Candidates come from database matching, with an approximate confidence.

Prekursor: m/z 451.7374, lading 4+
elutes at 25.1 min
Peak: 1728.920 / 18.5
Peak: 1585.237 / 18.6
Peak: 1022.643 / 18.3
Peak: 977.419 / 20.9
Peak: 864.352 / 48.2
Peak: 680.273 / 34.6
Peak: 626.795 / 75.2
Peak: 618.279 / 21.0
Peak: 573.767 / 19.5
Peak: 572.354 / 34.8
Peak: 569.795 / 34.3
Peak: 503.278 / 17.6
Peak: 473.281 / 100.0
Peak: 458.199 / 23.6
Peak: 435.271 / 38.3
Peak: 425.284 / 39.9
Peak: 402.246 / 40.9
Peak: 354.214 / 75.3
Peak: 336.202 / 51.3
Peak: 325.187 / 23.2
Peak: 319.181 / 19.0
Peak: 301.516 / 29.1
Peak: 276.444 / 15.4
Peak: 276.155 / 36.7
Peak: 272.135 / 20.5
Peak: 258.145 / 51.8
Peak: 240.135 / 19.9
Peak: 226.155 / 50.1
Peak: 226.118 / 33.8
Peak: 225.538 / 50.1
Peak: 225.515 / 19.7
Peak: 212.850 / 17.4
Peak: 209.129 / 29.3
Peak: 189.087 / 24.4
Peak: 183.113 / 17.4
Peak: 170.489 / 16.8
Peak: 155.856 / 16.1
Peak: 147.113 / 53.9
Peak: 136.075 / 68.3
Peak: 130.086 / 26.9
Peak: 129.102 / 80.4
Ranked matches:
* KPQVVGERDEYNIEK (0.99)
PTMs: none; Calculated monoisotopic mass: 1802.9163 Da; Error: +2.3 ppm; Cleavages seen: 7 of 14; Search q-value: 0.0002; Residues whose order the peaks leave open: K1-P2, G6-E10, N12-I13
Ions assigned: y(1)-H2O 129.10; y(1)-NH3 130.09; immonium Y 136.08; y(1) 147.11; b(2)-NH3 209.13; internal PQ 226.12; b(2) 226.16; y(2)-H2O 258.15; internal RD 272.14; y(2) 276.16; internal PQV 325.19; b(3)-H2O 336.20; b(3) 354.21; b(4)-H2O 435.27; internal GERD 458.20; y(4) 503.28; b(10)++ 569.80; y(10)-NH3++ 618.28; y(10)++ 626.80
Probably mixed in: EHNNANVVAIGGR, 3+, precursor 450.90. Ions: y(4) 402.25; y(5) 473.28; y(6) 572.35; b(6) 680.27

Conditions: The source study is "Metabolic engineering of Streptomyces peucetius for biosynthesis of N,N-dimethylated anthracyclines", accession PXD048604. Derived from Streptomyces peucetius subsp. caesius. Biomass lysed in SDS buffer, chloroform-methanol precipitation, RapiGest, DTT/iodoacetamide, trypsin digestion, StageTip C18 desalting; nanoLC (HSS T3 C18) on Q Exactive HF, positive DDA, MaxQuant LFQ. The digestion used trypsin. Precursors were fragmented using HCD; instrument: Q Exactive HF.